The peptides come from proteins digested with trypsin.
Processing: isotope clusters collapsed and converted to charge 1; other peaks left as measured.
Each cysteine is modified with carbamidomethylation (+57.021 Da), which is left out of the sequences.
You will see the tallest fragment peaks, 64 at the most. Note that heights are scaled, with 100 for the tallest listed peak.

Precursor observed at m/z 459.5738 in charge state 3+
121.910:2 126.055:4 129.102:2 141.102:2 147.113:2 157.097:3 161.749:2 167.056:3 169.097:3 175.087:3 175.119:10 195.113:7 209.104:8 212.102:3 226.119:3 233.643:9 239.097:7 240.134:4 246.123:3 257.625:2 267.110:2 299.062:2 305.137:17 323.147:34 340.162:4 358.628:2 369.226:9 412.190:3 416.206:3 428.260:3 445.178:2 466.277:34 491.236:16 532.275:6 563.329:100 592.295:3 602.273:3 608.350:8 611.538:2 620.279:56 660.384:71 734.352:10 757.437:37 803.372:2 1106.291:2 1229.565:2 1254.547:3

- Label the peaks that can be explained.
  m/z 175.12: y1
m/z 369.23: y3
m/z 466.28: y4
m/z 233.64: y4^2
m/z 563.33: y5
m/z 660.38: y6
m/z 757.44: y7
m/z 209.10: b2
m/z 323.15: b3
m/z 491.24: b5
m/z 246.12: b5^2
m/z 620.28: b6
m/z 305.14: b3-18
m/z 602.27: b6-18
m/z 141.10: PA-28 internal
m/z 169.10: PA internal
m/z 195.11: PP internal
m/z 212.10: NP internal

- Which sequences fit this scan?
  HANPAEPPPPPPR
Confidence in the match: 0.99